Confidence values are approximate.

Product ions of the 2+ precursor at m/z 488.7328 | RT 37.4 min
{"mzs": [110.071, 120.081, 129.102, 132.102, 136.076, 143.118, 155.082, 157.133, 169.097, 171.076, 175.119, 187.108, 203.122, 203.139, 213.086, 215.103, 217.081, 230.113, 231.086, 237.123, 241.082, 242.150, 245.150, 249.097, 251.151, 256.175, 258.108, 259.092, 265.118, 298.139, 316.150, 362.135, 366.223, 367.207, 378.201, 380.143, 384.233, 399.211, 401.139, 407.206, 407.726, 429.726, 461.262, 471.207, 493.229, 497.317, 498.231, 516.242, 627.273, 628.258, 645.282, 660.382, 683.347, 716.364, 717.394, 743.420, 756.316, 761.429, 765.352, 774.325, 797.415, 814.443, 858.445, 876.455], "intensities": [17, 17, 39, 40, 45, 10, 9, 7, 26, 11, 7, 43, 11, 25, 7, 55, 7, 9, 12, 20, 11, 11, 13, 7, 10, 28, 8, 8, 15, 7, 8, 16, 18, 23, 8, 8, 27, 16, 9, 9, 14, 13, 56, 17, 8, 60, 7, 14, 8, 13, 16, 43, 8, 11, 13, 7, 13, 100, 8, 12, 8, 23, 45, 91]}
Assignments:
m/z 132.10: y1
m/z 203.14: y2
m/z 516.24: b5
m/z 645.28: b6
m/z 774.33: b7
m/z 498.23: b5-H2O
m/z 627.27: b6-H2O
m/z 628.26: b6-NH3
m/z 756.32: b7-H2O
Proposed peptide: QASTQEEAL
Probability: 0.90
Mods: none
Calculated monoisotopic mass: 975.4509 Da
Error: +0.1 ppm
Bond coverage: 4 of 8
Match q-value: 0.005
Protein match: Aldehyde dehydrogenase family 16 member A1 (ALDH16A1, Q8IZ83)
Protein positions: 152-160
Organism: Homo sapiens
Precursor neutral mass: 975.451 Da

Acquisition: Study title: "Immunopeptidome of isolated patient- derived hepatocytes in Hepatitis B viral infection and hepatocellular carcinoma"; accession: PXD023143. The sample was prepared from Homo sapiens. Experimental condition: extract: HLA-I bound peptides (immunoprecipitation). There was no protease digestion in this experiment. Spectra from Orbitrap Fusion Lumos, fragmentation method HCD.